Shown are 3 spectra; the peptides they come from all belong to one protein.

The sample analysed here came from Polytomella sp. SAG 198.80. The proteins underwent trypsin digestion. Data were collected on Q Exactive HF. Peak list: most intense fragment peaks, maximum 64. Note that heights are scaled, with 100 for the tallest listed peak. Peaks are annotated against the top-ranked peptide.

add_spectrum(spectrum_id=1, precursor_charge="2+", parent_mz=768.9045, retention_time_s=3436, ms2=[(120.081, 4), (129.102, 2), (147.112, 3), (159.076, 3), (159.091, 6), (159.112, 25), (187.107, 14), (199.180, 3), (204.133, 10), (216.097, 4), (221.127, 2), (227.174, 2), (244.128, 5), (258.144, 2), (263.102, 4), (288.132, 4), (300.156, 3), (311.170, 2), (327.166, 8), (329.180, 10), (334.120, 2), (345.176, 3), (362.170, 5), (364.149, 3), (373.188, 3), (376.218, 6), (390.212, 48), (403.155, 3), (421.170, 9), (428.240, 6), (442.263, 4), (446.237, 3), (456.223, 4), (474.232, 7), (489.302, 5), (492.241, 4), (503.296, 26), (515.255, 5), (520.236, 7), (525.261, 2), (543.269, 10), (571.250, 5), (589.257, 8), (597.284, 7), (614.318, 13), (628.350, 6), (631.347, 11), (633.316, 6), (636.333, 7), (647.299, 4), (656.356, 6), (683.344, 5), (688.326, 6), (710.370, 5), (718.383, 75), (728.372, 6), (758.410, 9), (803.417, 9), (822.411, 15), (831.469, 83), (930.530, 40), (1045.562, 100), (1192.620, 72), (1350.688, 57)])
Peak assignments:
147.112	y(1)
204.133	y(2)
390.212	y(3)
503.296	y(4)
631.347	y(5)
718.383	y(6)
831.469	y(7)
930.530	y(8)
1045.562	y(9)
1192.620	y(10)
1350.688	y(12)
187.107	b(2)
244.128	b(3)
345.176	b(4)
492.241	b(5)
129.102	y(1)-H2O
373.188	y(3)-NH3
327.166	b(4)-H2O
474.232	b(5)-H2O
589.257	b(6)-H2O
688.326	b(7)-H2O
159.112	a(2)
159.076	int. GT
216.097	int. SQ
258.144	int. VGT
263.102	int. FD
311.170	int. LSQ-H2O
329.180	int. LSQ
362.170	int. FDV
364.149	int. TFD
421.170	int. GTFD
442.263	int. LSQI
515.255	int. SQIW
120.081	immonium F
159.091	immonium W
Sequences that fit: {"SVGTFDVLSQIWGK": "near certain, 99%"}
Apparently also in the isolation window: LLTDVEGLEWEEAWM[Oxidation]ITQK (3+, m/z 769.71): b(2) 227.174, y(3) 376.218, y(4) 489.302, y(5) 636.333, y(6) 822.411

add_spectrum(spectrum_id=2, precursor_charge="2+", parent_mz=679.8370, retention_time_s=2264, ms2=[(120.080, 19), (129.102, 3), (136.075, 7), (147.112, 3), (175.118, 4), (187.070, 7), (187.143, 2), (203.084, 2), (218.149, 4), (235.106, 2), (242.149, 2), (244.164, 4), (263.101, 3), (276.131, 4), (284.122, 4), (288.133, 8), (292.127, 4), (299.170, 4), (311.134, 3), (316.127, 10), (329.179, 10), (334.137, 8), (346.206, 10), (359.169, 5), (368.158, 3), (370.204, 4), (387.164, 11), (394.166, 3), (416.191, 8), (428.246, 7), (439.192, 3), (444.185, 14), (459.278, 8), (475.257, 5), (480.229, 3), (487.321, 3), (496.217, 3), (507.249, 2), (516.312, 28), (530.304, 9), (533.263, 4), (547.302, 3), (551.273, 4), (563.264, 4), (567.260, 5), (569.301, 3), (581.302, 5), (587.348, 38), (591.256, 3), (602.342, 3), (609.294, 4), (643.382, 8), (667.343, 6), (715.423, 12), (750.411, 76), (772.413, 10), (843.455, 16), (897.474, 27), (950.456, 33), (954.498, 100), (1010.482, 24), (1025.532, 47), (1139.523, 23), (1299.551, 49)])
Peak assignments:
147.112	y(1)
218.149	y(2)
346.206	y(3)
516.312	y(5)
587.348	y(6)
750.411	y(7)
897.474	y(8)
954.498	y(9)
1025.532	y(10)
187.070	b(2)
334.137	b(3)
129.102	y(1)-H2O
329.179	y(3)-NH3
316.127	b(3)-H2O
387.164	b(4)-H2O
444.185	b(5)-H2O
591.256	b(6)-H2O
235.106	int. YA
242.149	int. LQ
276.131	int. GFA
292.127	int. YAG
299.170	int. GLQ
368.158	int. GFY
370.204	int. AGLQ
439.192	int. AGFY
120.080	immonium F
136.075	immonium Y
Sequences that fit: {"EGFAGFYAGLQAK": "near certain, 99%"}

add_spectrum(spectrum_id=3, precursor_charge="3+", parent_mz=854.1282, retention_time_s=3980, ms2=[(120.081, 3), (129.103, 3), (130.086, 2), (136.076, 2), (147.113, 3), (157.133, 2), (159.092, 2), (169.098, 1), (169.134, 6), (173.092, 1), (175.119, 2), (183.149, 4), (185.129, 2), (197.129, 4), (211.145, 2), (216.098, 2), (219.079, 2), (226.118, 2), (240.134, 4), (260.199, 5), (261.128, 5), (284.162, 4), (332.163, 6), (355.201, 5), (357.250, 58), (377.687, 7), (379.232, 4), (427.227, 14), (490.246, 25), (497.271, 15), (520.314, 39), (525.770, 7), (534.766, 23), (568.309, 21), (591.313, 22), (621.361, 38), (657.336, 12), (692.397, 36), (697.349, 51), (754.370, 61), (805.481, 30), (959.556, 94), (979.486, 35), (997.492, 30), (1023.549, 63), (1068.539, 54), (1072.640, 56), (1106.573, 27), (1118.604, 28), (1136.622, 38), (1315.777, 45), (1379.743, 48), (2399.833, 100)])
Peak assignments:
147.113	y(1)
260.199	y(2)
357.250	y(3)
520.314	y(4)
621.361	y(5)
692.397	y(6)
805.481	y(7)
1023.549	y(9)
1136.622	y(10)
1379.743	y(13)
197.129	b(2)
284.162	b(3)
355.201	b(4)
497.271	b(6)
568.309	b(7)
697.349	b(8)
754.370	b(9)
997.492	b(12)
1068.539	b(13)
129.103	y(1)-H2O
130.086	y(1)-NH3
959.556	y(9)-CH4SO
1072.640	y(10)-CH4SO
979.486	b(12)-H2O
169.134	a(2)
157.133	int. AL-CO
173.092	int. AT
183.149	int. PL-CO
185.129	int. AL
211.145	int. PL
216.098	int. SGA
219.079	int. AM[Oxidation]
261.128	int. M[Oxidation]L
332.163	int. LAM[Oxidation]
136.076	immonium Y
Sequences that fit: {"PVSAAAAEGVSGALGSVLAM[Oxidation]LATYPLK": "near certain, 99%"}

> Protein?
Uncharacterized protein (PPAR00522_LOCUS5650, A0A7S0YCV8, Polytomella parva).

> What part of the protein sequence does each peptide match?
PVSAAAAEGVSGALGSVLAMLATYPLK (2-28), SVGTFDVLSQIWGK (275-288), EGFAGFYAGLQAK (289-301).

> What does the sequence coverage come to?
In residues: 54 of 346, or 16%.